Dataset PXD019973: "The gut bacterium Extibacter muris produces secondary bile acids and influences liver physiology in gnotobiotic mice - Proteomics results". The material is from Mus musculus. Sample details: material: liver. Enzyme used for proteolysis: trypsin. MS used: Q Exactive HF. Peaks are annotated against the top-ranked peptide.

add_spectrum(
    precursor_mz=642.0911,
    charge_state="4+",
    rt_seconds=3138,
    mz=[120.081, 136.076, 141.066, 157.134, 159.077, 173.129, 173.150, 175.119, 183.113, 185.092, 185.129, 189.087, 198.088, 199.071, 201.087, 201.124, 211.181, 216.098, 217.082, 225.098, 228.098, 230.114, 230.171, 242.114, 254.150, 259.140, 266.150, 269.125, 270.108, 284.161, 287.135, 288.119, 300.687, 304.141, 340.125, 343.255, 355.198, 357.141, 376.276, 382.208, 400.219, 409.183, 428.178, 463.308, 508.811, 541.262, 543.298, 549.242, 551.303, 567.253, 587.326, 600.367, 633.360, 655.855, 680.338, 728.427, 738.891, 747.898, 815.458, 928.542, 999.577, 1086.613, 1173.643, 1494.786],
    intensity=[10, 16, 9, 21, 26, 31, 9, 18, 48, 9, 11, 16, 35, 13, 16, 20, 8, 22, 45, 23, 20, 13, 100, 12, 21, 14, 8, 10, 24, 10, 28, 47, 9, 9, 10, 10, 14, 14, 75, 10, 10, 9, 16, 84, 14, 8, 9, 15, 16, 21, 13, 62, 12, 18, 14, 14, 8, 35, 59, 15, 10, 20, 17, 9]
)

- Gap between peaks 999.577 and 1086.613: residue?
  A difference of 87.036 is observed; it matches serine (S), residue mass 87.032.

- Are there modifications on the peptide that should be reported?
  Yes, modified as follows: a TMT 6/10/11-plex tag on K24.

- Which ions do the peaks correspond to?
  whole tag: 230.171
y2: 463.308
y1: 376.276
y3: 600.367
y5: 815.458
b2-H2O: 183.113
ASE internal: 288.119
SE internal: 217.082
SQ-H2O internal: 198.088
y12++: 747.898
a2: 173.129
GSAA internal: 287.135
SA internal: 159.077
ASE-H2O internal: 270.108
SH internal: 225.098
SQ internal: 216.098
AL-CO internal: 157.134
PSHSSA internal: 567.253
b3-H2O: 254.150
b2: 201.124
y8: 1086.613
y10++: 655.855
y9: 1173.643
SE-CO internal: 189.087
EA internal: 201.087
y6: 928.542
y4: 728.427
SAA internal: 230.114
SE-H2O internal: 199.071
y9++: 587.326
AL internal: 185.129
y7: 999.577
AISQ internal: 400.219
SA-H2O internal: 141.066
PS internal: 185.092
y12: 1494.786
PSHS internal: 409.183
y3++: 300.687
b6-H2O: 541.262
y12-H2O++: 738.891

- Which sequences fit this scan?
  - LSASEALGSAALPSHSSAISQHSK(tmt) | near certain

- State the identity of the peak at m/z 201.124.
  m/z 201.124 corresponds to b2, i.e. the first 2 residues (LS), charge 1+.